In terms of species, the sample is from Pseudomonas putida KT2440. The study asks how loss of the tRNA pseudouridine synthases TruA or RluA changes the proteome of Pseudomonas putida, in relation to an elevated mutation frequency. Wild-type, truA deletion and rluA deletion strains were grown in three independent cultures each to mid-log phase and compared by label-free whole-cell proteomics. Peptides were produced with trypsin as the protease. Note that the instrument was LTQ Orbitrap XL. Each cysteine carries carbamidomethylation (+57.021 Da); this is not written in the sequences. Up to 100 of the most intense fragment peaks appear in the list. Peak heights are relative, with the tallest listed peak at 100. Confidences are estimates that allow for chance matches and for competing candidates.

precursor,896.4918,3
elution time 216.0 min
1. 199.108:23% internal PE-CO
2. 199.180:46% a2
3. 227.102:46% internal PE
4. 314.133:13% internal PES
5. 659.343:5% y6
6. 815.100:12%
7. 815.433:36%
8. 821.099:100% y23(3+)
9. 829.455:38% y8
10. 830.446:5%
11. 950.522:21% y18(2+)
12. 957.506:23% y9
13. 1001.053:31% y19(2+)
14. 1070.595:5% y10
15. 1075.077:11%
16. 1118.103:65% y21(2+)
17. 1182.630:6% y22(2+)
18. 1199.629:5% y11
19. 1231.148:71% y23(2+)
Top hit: LLPESFTGTLITSKEIQGLELNAGR - fairly high
Molecular formula: C119H199N31O39
Monoisotopic mass: 2686.4541 Da
Precursor mass error: -0.2 ppm
Explained intensity: 89%
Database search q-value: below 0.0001
From protein: Outer-membrane porin D (oprQ, Q88R66)
Location: 158-182
Organism: Pseudomonas putida
Observed mass: 2686.454 Da
Order not shown by the fragments: S5-F6, G8-K14, G18-L19, E20-R25